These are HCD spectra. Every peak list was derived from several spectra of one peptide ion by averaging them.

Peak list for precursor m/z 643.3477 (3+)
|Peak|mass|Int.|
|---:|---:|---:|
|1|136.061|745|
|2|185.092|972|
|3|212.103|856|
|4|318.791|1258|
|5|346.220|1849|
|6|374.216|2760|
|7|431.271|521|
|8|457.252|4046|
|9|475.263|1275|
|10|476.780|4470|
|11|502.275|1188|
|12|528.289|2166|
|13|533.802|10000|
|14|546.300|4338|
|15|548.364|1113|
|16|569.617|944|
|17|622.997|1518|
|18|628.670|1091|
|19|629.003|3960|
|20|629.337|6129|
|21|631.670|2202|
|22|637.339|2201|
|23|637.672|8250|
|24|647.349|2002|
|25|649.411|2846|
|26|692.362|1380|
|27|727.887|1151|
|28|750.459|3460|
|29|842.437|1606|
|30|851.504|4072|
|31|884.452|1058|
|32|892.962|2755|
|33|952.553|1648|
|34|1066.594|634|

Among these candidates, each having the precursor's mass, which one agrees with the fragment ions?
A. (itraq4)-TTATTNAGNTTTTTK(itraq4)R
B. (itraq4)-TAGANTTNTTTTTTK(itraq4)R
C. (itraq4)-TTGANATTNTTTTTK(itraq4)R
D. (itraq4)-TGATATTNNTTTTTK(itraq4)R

Answer: D

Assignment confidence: secure
Assigned peaks:
- 533.802: y(8)^2+
- 637.672: precursor-NH3^3+
- 629.337: b(6)-H2O
- 476.780: y(7)^2+
- 546.300: b(5)
- 851.504: y(6)
- 457.252: b(4)-H2O
- 750.459: y(5)
- 649.411: y(4)
- 374.216: b(3)
- 637.339: precursor-H2O^3+
- 528.289: b(5)-H2O
- 647.349: b(6)
- 346.220: a(3)
- 952.553: y(7)
- 475.263: b(4)
- 548.364: y(3)
- 1066.594: y(8)